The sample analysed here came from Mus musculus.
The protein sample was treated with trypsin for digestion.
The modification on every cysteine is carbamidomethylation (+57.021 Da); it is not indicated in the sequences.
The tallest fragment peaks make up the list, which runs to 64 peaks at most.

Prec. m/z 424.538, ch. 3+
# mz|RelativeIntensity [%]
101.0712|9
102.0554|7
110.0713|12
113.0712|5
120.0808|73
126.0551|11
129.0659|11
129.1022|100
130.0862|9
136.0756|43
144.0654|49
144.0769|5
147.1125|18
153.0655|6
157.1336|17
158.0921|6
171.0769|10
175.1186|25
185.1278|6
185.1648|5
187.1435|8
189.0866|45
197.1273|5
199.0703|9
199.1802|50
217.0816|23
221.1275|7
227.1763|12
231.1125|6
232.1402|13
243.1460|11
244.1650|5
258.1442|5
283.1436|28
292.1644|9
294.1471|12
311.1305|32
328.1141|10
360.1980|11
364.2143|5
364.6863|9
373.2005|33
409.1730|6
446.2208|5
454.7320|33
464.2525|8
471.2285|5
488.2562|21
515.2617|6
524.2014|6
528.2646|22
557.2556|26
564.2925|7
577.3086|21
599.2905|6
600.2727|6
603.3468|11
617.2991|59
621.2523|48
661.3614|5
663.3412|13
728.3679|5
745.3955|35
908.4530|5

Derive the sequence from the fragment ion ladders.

Precursor neutral mass is 1270.592 Da (m/z 424.538, charge state 3+).

Reading the y ions from the C-terminus, with water plus a proton (19.018) as the start:
y1 175.1186: +156.1008 = R
y2 232.1402: +57.0216 = G
y3 360.1980: +128.0578 = Q
y4 488.2562: +128.0582 = Q
y5 617.2991: +129.0429 = E
y6 745.3955: +128.0964 = K
y7 908.4530: +163.0575 = Y
Beyond the last y ion, up to the whole peptide (MH+): 363.15 = an open gap

Together the steps give [gap 363.15]YKEQQGR, with each open stretch written as its mass.

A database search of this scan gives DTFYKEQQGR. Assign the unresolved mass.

DTF accounts for the 363.15 gap (calc. 363.143).
Its calculated mass is 1270.594 Da, and the precursor gives 1270.592.

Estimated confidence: 0.99
Interpreted peaks: Imm-Q (101.07) | Imm-E (102.06) | Imm-F (120.08) | Imm-Y (136.08) | y1-NH3 (158.09) | y1 (175.12) | a2 (189.09) | b2-H2O (199.07) | b2 (217.08) | y2 (232.14) | internal KE (258.14) | internal YK (292.16) | y3 (360.20) | y6-NH3(2+) (364.69) | y6(2+) (373.20) | y7-NH3(2+) (446.22) | y7(2+) (454.73) | y4-NH3 (471.23) | y4 (488.26) | y8(2+) (528.26) | y5-H2O (599.29) | y5-NH3 (600.27) | y5 (617.30) | y6-NH3 (728.37) | y6 (745.40) | y7 (908.45)